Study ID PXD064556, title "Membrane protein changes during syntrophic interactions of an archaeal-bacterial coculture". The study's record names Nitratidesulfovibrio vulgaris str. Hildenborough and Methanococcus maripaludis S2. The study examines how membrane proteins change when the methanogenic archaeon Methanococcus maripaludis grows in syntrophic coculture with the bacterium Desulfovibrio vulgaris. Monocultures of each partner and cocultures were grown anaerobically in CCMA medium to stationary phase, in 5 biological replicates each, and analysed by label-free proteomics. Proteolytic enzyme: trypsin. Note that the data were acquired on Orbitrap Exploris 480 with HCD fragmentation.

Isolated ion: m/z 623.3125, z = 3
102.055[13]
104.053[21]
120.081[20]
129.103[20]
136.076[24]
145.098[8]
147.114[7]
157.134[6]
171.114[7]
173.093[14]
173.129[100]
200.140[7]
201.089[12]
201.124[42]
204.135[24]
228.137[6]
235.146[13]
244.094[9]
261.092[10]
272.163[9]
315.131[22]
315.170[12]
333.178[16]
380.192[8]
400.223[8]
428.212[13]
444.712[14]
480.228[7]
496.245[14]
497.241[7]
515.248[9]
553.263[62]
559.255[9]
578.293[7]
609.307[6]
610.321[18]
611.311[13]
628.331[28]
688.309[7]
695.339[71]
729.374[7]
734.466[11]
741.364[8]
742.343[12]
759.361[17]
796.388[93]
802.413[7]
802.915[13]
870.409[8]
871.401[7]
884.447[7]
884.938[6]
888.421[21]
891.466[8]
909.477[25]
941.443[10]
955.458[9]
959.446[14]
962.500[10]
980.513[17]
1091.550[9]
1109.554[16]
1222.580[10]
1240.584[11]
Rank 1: TVAENIMEALTAAGYEGK (99%)
Calculated monoisotopic mass: 1866.9033 Da
Precursor error: +6.6 ppm
Source protein: Methyl coenzyme M reductase, component A2 (atwA, Q6LZK7)
Location: 127-144
Assigned peaks:
- E immonium, 102.055
- M immonium, 104.053
- y1-H2O, 129.103
- Y immonium, 136.076
- internal TA-CO, 145.098
- y1, 147.114
- internal VA, 171.114
- internal TA, 173.093
- a2, 173.129
- internal NI-CO, 200.140
- internal AE, 201.089
- b2, 201.124
- y2, 204.135
- internal NI, 228.137
- internal EN, 244.094
- internal ME, 261.092
- b3, 272.163
- internal AEN, 315.131
- y3-H2O, 315.170
- y3, 333.178
- y4, 496.245
- b5-H2O, 497.241
- b5, 515.248
- y5, 553.263
- b6-H2O, 610.321
- b6-NH3, 611.311
- b6, 628.331
- y7, 695.339
- b7-H2O, 741.364
- b7-NH3, 742.343
- b7, 759.361
- y8, 796.388
- b8-H2O, 870.409
- b8-NH3, 871.401
- b8, 888.421
- y9-H2O, 891.466
- y9, 909.477
- b9-H2O, 941.443
- b9, 959.446
- y10-H2O, 962.500
- y10, 980.513
- y11-H2O, 1091.550
- y11, 1109.554
- y12-H2O, 1222.580
- y12, 1240.584